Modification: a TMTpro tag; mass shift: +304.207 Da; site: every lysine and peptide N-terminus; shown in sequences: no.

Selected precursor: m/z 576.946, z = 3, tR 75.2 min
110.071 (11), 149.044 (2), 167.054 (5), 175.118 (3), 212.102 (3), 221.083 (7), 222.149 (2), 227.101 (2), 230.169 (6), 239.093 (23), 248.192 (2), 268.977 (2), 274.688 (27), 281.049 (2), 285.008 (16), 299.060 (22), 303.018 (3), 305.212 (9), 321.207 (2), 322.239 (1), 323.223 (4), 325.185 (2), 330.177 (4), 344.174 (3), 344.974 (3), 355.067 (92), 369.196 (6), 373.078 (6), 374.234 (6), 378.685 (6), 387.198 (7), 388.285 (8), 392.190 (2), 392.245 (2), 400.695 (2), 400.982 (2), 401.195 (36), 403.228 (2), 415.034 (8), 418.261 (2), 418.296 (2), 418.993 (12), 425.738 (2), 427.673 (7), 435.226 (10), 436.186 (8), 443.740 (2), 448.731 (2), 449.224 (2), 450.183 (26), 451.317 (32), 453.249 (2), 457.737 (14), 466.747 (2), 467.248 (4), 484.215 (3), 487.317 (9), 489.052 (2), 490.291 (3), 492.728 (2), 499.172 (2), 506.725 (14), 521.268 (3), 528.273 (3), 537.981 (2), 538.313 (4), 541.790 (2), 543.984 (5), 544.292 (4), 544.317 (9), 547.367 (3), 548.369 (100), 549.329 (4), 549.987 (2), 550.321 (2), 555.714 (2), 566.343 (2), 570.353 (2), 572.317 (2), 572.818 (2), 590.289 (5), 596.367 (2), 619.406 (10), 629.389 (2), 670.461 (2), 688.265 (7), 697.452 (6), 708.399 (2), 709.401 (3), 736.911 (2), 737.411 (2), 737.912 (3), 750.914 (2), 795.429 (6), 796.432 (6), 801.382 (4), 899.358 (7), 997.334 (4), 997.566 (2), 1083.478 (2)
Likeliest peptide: S[+79.9663]M[+15.9949]S[+79.9663]PNLAPK, 98%
Mods: phosphorylation on S1, oxidation on M2 and phosphorylation on S3 | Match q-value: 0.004 | Residues whose order the peaks leave open: S1-N5
What each peak is: 548.369 -> y2+, 451.317 -> y1+, 274.688 -> y2++, 619.406 -> y3+, 305.212 -> cleaved tag, 899.358 -> b5-H3PO4+, 688.265 -> b3-H3PO4+, 997.334 -> b5+, 521.268 -> b2-H3PO4+, 1083.478 -> b7-H3PO4+, 325.185 -> internal PNL

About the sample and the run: The sample: fraction: 5. Enzyme used for proteolysis: trypsin. Fragmentation type: HCD.